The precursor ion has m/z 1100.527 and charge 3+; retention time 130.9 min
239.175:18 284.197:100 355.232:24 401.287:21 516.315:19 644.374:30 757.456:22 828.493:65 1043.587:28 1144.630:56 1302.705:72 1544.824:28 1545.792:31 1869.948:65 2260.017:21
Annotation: 401.287 is y3 +IIR, 516.315 is y4 +D, 644.374 is y5 +Q, 757.456 is y6 +I, 828.493 is y7 +A, 1043.587 is y9 +SQ, 1144.630 is y10 +T, 1302.705 is y12 +GT, 1544.824 is y15 +GGQ, 1869.948 is y18 +PDI, 284.197 is b3 +AVL, 355.232 is b4 +A
Possible identities:
1) AVLASMDNENM[+15.9949]HTPDIGGQGTTSQAIQDIIR, 50%
2) AVLASM[+15.9949]DNENMHTPDIGGQGTTSQAIQDIIR, 40%
The doubt is over which residue is modified.
Neutral mass: 3298.559 Da

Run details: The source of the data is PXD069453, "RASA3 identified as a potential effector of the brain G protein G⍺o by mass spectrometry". organism=Mus musculus. Recorded for this sample: material: whole brain lysate immunoprecipitate; treatment: anti-Gαo IP, GDP; dose: 100 µM nucleotide; extract: gel plug in-gel tryptic digest. The protein sample was treated with trypsin for digestion. Acquisition was done on Q Exactive Plus.